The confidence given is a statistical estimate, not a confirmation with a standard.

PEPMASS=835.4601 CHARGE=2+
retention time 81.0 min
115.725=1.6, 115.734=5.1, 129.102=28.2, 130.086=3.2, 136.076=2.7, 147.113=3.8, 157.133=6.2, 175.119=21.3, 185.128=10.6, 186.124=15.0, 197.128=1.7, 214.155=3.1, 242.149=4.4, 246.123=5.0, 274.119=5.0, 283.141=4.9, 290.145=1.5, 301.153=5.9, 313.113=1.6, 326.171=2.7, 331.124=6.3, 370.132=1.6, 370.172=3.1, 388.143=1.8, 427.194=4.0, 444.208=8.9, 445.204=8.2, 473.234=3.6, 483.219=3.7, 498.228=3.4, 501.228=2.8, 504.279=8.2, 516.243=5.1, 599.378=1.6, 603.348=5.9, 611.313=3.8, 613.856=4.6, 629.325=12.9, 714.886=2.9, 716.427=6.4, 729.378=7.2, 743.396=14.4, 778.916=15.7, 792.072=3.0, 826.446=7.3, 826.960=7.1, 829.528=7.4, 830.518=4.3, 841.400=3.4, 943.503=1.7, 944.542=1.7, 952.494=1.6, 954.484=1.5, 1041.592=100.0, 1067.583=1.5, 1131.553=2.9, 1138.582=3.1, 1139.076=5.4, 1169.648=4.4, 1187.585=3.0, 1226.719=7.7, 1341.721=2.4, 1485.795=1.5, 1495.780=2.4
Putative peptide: IAGSDGKPDILVTLDR (confidence 99%)
PTMs: none
Chemical formula: C72H124N20O25
Calculated monoisotopic mass: 1668.9046 Da
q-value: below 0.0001
Protein's organism: Nematostella vectensis
Measured neutral mass: 1668.906 Da
Order not fixed by the main ion series: T13-L14
Assigned peaks: 1041.592 = y9; 175.119 = y1; 778.916 = y15²⁺; 186.124 = internal-GK; 743.396 = y14²⁺; 629.325 = b7; 185.128 = b2; 444.208 = b5; 504.279 = y4; 1226.719 = y11; 826.446 = precursor-H2O²⁺; 716.427 = y6; 331.124 = internal-AGSD; 157.133 = a2; 301.153 = internal-DGK; 603.348 = y5; 613.856 = y11²⁺; 242.149 = b3; 611.313 = b7-H2O; 483.219 = b6-H2O; 473.234 = a6; 841.400 = b9; 214.155 = a3; 714.886 = y13²⁺; 501.228 = b6; 326.171 = internal-PDI; 1495.780 = b15; 1341.721 = y12; 944.542 = y8; 1067.583 = b11; 290.145 = y2; 954.484 = b10; 1485.795 = y14

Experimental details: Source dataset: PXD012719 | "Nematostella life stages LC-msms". The sample was prepared from Nematostella vectensis. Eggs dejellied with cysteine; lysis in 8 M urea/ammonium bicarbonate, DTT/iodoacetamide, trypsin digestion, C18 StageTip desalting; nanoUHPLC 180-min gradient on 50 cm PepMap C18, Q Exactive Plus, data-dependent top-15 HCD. Cleavage enzyme: trypsin. Fragmentation: HCD.